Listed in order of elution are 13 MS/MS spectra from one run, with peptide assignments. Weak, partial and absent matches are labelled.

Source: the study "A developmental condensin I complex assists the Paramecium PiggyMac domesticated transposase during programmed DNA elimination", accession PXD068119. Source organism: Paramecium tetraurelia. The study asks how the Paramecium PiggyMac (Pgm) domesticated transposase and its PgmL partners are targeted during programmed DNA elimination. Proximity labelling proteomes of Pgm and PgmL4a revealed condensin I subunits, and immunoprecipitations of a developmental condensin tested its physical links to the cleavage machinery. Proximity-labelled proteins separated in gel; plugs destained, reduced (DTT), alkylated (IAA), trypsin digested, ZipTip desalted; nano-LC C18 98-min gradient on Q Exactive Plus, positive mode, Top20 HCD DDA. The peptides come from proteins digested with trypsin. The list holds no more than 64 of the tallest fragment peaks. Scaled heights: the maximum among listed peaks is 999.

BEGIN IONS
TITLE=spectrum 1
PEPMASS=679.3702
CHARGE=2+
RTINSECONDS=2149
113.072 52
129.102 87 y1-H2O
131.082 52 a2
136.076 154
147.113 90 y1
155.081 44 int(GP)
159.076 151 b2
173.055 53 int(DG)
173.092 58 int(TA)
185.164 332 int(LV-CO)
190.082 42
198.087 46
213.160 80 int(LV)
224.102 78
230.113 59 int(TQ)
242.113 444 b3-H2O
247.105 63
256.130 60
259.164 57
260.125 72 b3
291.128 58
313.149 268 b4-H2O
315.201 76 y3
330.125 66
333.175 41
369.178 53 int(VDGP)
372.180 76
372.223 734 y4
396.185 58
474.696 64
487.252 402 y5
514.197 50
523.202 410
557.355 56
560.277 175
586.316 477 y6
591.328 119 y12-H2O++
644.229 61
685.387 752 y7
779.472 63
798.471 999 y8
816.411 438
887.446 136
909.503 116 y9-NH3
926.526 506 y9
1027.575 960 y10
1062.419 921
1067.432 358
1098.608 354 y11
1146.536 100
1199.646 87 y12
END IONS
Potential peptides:
1) ASTATQLVVDGPAK (high, 99%)
Error: +0.7 ppm

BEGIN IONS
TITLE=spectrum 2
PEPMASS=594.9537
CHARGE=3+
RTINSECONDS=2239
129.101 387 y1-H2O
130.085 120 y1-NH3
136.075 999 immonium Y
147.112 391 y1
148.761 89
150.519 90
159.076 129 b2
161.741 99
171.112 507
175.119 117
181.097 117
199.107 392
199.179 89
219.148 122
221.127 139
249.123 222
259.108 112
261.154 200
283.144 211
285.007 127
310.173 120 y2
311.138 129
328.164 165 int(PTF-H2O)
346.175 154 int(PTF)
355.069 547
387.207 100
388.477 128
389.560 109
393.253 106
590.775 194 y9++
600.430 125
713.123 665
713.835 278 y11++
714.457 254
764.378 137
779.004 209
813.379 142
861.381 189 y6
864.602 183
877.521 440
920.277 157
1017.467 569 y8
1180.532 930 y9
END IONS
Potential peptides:
1) GTPTFVYGVNH(cam)ENYK (low, 45%)
2) GTPTFVYGVNHE(cam)NYK (very low, 25%)

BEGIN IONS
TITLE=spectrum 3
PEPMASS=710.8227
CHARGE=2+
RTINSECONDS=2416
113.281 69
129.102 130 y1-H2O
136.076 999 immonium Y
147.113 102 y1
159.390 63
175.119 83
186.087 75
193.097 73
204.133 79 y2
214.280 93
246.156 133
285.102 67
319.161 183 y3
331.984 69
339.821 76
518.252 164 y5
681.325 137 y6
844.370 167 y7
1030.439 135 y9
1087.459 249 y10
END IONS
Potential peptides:
1) LGYGDAYYAQN(deam)GK (high, 98%)
Error: +0.1 ppm

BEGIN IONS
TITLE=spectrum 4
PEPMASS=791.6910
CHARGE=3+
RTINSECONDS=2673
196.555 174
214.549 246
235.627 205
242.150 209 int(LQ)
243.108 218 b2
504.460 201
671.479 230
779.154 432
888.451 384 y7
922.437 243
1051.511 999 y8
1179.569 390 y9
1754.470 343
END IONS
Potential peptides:
1) NQQC(cam)QEYELQYQQNTIER selected as M+1 (low, 60%)

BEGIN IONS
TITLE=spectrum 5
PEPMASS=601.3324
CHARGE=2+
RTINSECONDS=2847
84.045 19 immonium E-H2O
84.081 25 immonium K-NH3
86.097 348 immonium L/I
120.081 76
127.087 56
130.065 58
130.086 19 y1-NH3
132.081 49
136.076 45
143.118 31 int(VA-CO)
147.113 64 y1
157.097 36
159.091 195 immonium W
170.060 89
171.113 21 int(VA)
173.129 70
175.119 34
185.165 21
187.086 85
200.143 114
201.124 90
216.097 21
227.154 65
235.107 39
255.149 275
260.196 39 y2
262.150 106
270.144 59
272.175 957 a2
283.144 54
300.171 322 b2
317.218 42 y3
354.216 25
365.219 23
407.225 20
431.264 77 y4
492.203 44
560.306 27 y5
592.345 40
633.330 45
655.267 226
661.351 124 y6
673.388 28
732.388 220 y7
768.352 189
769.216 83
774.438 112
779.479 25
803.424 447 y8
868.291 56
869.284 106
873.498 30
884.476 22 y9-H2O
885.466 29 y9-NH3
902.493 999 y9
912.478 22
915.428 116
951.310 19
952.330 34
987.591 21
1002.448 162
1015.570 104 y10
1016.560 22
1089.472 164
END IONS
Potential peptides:
1) WIVAATENGIK (high, 99%)
Error: -0.0 ppm

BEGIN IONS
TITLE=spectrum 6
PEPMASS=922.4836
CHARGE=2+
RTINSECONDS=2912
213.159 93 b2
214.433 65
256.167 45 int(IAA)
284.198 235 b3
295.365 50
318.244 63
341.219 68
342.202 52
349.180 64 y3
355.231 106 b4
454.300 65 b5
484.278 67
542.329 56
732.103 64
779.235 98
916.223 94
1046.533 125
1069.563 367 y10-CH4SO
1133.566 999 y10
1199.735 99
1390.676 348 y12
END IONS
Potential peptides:
1) VIAAVEQPQDVM(ox)VVSSR (fairly high, 90%)
Error: +0.9 ppm
Organism: Paramecium tetraurelia

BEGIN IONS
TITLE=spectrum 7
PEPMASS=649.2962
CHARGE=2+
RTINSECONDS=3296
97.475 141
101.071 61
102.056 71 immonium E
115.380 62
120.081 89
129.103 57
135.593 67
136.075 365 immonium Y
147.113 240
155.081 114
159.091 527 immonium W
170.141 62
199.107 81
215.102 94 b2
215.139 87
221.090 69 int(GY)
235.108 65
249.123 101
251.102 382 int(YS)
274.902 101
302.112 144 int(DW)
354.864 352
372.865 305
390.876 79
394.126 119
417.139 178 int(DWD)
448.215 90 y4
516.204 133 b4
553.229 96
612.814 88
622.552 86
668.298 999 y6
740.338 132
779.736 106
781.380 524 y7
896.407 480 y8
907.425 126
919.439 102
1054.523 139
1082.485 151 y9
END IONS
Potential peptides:
1) VDWDIGYSEGR selected as M+1 (high, 99%)

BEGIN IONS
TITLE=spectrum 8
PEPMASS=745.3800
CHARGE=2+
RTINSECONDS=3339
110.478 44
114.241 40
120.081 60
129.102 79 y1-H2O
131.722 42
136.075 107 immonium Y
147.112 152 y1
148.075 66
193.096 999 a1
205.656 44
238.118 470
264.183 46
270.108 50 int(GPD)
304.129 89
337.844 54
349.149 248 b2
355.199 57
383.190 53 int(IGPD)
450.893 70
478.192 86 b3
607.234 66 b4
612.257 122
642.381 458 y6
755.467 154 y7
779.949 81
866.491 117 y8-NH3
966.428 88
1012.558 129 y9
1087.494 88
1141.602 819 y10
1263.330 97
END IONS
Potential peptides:
1) (cam)-YQEEQIGPDILK (medium, 70%)

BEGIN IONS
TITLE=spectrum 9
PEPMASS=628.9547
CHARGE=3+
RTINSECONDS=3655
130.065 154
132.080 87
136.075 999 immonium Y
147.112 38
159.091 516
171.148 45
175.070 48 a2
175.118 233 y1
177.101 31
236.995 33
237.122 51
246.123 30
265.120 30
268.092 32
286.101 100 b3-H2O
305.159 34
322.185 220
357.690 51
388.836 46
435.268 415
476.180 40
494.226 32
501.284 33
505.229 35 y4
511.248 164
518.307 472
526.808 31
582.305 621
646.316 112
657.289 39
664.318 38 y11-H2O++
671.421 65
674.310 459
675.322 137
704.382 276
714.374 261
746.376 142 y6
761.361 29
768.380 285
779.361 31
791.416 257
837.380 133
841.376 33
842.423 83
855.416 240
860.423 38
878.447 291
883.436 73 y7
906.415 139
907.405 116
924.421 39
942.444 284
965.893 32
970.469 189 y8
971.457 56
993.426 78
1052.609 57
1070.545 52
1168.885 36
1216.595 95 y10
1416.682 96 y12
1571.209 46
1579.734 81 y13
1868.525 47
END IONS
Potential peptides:
1) DSTYAEFVSHLQNESR selected as M+2 (medium, 80%)

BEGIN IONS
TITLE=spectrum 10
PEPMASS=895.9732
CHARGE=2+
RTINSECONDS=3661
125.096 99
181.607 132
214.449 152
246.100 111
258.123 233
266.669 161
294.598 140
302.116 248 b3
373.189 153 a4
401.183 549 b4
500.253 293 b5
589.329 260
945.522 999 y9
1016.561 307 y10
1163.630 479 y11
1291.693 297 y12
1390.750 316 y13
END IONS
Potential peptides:
1) PGM(ox)VVQFAPSAITTEVK (fairly high, 85%)
2) P(ox)GMVVQFAPSAITTEVK (very low, 5%)
Error: +1.9 ppm

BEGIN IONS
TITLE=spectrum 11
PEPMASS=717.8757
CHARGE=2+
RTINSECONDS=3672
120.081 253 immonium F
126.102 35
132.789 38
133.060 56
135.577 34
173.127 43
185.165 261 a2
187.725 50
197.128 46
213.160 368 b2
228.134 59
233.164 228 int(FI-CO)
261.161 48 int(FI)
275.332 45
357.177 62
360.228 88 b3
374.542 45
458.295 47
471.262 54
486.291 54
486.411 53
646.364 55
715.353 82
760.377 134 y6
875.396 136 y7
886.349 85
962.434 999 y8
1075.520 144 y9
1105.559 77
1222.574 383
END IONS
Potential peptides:
1) LVFISN(deam)NC(cam)PTIR (fairly high, 90%)
Error: +2.2 ppm

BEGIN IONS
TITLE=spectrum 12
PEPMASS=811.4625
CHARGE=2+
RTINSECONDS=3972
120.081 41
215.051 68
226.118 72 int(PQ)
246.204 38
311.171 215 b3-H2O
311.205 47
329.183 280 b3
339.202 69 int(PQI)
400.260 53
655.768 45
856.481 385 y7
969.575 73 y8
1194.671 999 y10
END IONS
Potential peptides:
1) ISQVPQIPLVVED(cam)K (very low, 20%)
2) ISQVPQIPLVVE(cam)DK (very low, 15%)

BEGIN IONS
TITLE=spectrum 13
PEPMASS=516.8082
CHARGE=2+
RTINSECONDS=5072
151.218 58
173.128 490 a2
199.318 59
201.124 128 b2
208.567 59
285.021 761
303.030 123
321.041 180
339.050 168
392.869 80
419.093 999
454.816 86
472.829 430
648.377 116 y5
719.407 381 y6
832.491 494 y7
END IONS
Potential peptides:
1) SLLALW(diox)LGK (very low, 35%)